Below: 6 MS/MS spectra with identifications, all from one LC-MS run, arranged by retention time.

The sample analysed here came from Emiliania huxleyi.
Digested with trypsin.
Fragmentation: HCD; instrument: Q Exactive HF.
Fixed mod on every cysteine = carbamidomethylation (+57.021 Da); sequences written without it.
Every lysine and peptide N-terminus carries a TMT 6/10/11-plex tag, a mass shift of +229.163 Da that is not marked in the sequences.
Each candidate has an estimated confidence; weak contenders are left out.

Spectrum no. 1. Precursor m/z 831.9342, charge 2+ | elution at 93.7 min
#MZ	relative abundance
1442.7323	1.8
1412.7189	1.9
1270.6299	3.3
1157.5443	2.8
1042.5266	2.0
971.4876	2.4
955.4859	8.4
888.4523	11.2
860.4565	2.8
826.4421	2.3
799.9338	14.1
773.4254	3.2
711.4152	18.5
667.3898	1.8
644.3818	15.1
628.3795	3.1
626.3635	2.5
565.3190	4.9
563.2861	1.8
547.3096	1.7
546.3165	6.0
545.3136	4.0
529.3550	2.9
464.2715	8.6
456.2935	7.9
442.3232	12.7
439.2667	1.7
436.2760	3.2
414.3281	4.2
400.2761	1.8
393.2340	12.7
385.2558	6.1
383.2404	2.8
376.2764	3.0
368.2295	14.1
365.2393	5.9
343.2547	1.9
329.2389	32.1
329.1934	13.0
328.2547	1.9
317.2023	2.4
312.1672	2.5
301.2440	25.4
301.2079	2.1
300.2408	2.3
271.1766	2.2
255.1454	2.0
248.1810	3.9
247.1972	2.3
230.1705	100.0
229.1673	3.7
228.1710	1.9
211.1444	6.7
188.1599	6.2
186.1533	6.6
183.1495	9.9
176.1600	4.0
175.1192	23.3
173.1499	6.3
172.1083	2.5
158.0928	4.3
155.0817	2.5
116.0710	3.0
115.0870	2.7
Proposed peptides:
1. VISDEDM(+15.99)ATAPIR (very strong, 99%)
Chemical formula: C67[13C]4H120N17[15N]O25S
Calculated monoisotopic mass: 1661.8497 Da
Mass error: +2.5 ppm
Explained intensity: 68%
Measured neutral mass: 1661.854 Da
Residues whose order the peaks leave open: A8-T9, P11-I12
Ion assignments: 175.1192 (y1) | 385.2558 (y3) | 456.2935 (y4) | 628.3795 (y6) | 329.2389 (b1) | 442.3232 (b2) | 529.3550 (b3) | 644.3818 (b4) | 773.4254 (b5) | 888.4523 (b6) | 158.0928 (y1-NH3) | 271.1766 (y2-NH3) | 368.2295 (y3-NH3) | 439.2667 (y4-NH3) | 711.4152 (y7-CH4SO) | 826.4421 (y8-CH4SO) | 955.4859 (y9-CH4SO) | 1157.5443 (y11-CH4SO) | 1270.6299 (y12-CH4SO) | 971.4876 (b7-CH4SO) | 1042.5266 (b8-CH4SO) | 301.2440 (a1) | 414.3281 (a2) | 860.4565 (a6) | 799.9338 (prec-CH4SO^2) | 230.1705 (tag ion)

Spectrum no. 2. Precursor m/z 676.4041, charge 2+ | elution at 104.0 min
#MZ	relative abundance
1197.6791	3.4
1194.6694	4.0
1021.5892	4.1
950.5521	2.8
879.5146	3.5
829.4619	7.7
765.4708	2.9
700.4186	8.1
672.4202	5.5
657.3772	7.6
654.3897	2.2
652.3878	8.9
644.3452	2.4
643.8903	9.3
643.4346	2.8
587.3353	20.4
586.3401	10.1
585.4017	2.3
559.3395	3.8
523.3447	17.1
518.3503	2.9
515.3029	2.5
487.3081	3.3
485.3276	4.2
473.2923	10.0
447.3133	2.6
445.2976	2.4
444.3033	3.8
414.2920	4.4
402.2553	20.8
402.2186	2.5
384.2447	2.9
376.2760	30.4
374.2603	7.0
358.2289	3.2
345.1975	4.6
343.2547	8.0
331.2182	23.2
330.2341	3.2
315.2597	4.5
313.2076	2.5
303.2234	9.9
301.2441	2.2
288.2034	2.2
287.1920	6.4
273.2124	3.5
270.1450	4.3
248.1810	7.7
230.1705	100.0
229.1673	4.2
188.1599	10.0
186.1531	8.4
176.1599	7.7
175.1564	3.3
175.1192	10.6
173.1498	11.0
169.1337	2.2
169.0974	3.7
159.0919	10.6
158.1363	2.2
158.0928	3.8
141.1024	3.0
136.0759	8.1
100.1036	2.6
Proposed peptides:
1. TAANLEFK (very strong, 99%)
Chemical formula: C56[13C]8H104N12[15N]2O17
Calculated monoisotopic mass: 1350.7913 Da
Mass error: +1.7 ppm
Explained intensity: 58%
Measured neutral mass: 1350.794 Da
Residues whose order the peaks leave open: none
Ion assignments: 376.2760 (y1) | 523.3447 (y2) | 652.3878 (y3) | 765.4708 (y4) | 879.5146 (y5) | 950.5521 (y6) | 1021.5892 (y7) | 331.2182 (b1) | 402.2553 (b2) | 473.2923 (b3) | 587.3353 (b4) | 700.4186 (b5) | 829.4619 (b6) | 384.2447 (b2-H2O) | 303.2234 (a1) | 374.2603 (a2) | 445.2976 (a3) | 559.3395 (a4) | 672.4202 (a5) | 230.1705 (tag ion)

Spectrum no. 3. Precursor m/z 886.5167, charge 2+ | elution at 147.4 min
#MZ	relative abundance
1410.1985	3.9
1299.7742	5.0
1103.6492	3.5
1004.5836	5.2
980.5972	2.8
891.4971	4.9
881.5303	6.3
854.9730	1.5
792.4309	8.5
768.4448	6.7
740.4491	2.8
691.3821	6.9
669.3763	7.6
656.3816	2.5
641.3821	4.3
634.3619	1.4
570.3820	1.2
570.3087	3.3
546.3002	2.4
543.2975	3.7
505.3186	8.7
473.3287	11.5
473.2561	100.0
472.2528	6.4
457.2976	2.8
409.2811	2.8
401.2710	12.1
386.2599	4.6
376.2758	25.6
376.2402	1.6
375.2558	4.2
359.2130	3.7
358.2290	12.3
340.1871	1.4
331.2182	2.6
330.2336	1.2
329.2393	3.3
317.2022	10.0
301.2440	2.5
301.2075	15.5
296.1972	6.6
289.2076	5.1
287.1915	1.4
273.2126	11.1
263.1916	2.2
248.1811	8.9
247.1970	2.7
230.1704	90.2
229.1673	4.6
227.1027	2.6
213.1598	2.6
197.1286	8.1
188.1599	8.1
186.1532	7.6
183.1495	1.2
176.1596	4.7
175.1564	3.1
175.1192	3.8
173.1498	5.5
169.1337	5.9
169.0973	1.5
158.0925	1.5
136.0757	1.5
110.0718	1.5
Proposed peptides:
1. AGDPVVLVTGEEK (very strong, 99%)
Chemical formula: C73[13C]8H136N16[15N]2O25
Calculated monoisotopic mass: 1771.0133 Da
Mass error: +3.1 ppm
Explained intensity: 71%
Measured neutral mass: 1771.019 Da
Residues whose order the peaks leave open: none
Ion assignments: 376.2758 (y1) | 505.3186 (y2) | 634.3619 (y3) | 691.3821 (y4) | 792.4309 (y5) | 891.4971 (y6) | 1004.5836 (y7) | 1103.6492 (y8) | 1299.7742 (y10) | 301.2075 (b1) | 358.2290 (b2) | 473.2561 (b3) | 570.3087 (b4) | 669.3763 (b5) | 768.4448 (b6) | 881.5303 (b7) | 980.5972 (b8) | 641.3821 (y10-H2O^2) | 273.2126 (a1) | 330.2336 (a2) | 740.4491 (a6) | 169.1337 (int. PV-CO) | 197.1286 (int. PV) | 213.1598 (int. VL) | 296.1972 (int. PVV) | 409.2811 (int. PVVL) | 230.1704 (tag ion)

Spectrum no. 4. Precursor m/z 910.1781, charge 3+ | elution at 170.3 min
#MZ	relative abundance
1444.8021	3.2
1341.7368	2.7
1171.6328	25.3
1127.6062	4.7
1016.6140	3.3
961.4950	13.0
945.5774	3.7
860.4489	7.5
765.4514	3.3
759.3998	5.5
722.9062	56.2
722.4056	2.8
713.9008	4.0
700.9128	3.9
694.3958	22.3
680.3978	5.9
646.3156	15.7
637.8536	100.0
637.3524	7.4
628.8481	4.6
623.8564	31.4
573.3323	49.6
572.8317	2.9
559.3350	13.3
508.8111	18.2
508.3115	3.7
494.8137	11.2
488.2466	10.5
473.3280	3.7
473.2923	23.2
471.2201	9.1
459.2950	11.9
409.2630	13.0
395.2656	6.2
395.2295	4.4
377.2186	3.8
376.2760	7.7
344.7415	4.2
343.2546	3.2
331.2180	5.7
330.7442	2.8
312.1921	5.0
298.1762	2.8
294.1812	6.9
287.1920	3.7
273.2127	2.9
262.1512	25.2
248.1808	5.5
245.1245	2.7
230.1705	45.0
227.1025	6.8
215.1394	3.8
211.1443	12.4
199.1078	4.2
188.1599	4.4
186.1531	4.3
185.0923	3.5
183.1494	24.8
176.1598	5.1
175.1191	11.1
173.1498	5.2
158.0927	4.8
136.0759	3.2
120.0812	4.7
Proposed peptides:
1. TKEQAEELGIPLTTLGTPESR (very strong, 99%)
Chemical formula: C113[13C]8H204N28[15N]2O40
Calculated monoisotopic mass: 2727.5060 Da
Mass error: +2.4 ppm
Explained intensity: 76%
Measured neutral mass: 2727.512 Da
Residues whose order the peaks leave open: P11-L12, G16-T17, P18-E19
Ion assignments: 175.1191 (y1) | 262.1512 (y2) | 488.2466 (y4) | 646.3156 (y6) | 759.3998 (y7) | 860.4489 (y8) | 961.4950 (y9) | 1171.6328 (y11) | 1341.7368 (y13) | 331.2180 (b1) | 344.7415 (b2^2) | 409.2630 (b3^2) | 945.5774 (b4) | 473.2923 (b4^2) | 1016.6140 (b5) | 508.8111 (b5^2) | 573.3323 (b6^2) | 637.8536 (b7^2) | 694.3958 (b8^2) | 1444.8021 (b9) | 722.9062 (b9^2) | 158.0927 (y1-NH3) | 245.1245 (y2-NH3) | 471.2201 (y4-NH3) | 628.8481 (b7-H2O^2) | 713.9008 (b9-H2O^2) | 183.1494 (int. IP-CO) | 199.1078 (int. TP) | 211.1443 (int. IP) | 215.1394 (int. LT) | 227.1025 (int. PE) | 294.1812 (int. PLT-H2O) | 312.1921 (int. PLT) | 230.1705 (tag ion)

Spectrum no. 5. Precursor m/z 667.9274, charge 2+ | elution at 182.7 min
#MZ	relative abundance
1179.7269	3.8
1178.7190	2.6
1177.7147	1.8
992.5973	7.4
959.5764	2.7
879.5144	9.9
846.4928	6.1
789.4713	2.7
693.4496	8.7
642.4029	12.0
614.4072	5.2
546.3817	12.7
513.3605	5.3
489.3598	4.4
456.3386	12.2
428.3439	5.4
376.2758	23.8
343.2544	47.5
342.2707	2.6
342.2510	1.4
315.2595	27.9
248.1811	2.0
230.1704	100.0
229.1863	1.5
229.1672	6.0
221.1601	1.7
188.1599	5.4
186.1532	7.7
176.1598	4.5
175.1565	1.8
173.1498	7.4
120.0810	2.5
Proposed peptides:
1. LIGEFGLK (very strong, 99%)
Chemical formula: C58[13C]8H109N11[15N]2O15
Calculated monoisotopic mass: 1333.8375 Da
Mass error: +2.0 ppm
Explained intensity: 85%
Measured neutral mass: 1333.840 Da
Residues whose order the peaks leave open: none
Ion assignments: 376.2758 (y1) | 489.3598 (y2) | 546.3817 (y3) | 693.4496 (y4) | 879.5144 (y6) | 992.5973 (y7) | 343.2544 (b1) | 456.3386 (b2) | 513.3605 (b3) | 642.4029 (b4) | 789.4713 (b5) | 846.4928 (b6) | 959.5764 (b7) | 315.2595 (a1) | 428.3439 (a2) | 614.4072 (a4) | 120.0810 (F immonium) | 230.1704 (tag ion)

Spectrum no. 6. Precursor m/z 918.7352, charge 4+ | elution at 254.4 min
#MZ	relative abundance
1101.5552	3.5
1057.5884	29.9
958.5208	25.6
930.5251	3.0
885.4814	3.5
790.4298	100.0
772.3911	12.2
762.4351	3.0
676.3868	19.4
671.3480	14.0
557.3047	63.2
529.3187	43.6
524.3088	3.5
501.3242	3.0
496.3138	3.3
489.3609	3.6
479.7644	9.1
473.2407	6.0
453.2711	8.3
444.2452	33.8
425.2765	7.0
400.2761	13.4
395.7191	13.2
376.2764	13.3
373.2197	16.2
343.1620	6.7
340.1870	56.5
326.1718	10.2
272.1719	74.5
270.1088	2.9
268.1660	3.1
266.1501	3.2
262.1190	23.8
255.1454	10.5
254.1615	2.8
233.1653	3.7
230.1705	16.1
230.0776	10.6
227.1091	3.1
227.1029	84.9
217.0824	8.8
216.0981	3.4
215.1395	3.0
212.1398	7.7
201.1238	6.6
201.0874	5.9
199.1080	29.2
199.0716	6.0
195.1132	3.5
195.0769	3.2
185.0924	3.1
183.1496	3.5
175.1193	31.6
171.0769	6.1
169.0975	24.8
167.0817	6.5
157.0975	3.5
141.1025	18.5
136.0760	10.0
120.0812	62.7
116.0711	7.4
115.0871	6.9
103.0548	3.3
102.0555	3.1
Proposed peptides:
1. GLEFNPAVPELLASGAAESEVFITDLTNPSTPR (strong, 90%)
Chemical formula: C161[13C]4H260N39[15N]O54
Calculated monoisotopic mass: 3670.8933 Da
Mass error: +5.0 ppm
Explained intensity: 83%
Measured neutral mass: 3670.912 Da
Residues whose order the peaks leave open: G1-L2, P6-A7, P9-I23, T24-D25, P29-S30
Ion assignments: 175.1193 (y1) | 272.1719 (y2) | 373.2197 (y3) | 557.3047 (y5) | 671.3480 (y6) | 772.3911 (y7) | 885.4814 (y8) | 1101.5552 (y10) | 400.2761 (b2) | 529.3187 (b3) | 676.3868 (b4) | 790.4298 (b5) | 958.5208 (b7) | 1057.5884 (b8) | 254.1615 (y2-H2O) | 255.1454 (y2-NH3) | 501.3242 (a3) | 762.4351 (a5) | 930.5251 (a7) | 141.1025 (int. PA-CO) | 157.0975 (int. PS-CO) | 167.0817 (int. PS-H2O) | 169.0975 (int. PA) | 185.0924 (int. PS) | 199.0716 (int. ES-H2O) | 199.1080 (int. TP) | 201.0874 (int. AE) | 215.1395 (int. IT) | 216.0981 (int. TN) | 217.0824 (int. ES) | 227.1029 (int. PE) | 262.1190 (int. FN) | 268.1660 (int. PAV) | 326.1718 (int. VPE) | 340.1870 (int. PEL) | 453.2711 (int. PELL) | 524.3088 (int. PELLA) | 102.0555 (E immonium) | 120.0812 (F immonium) | 230.1705 (tag ion)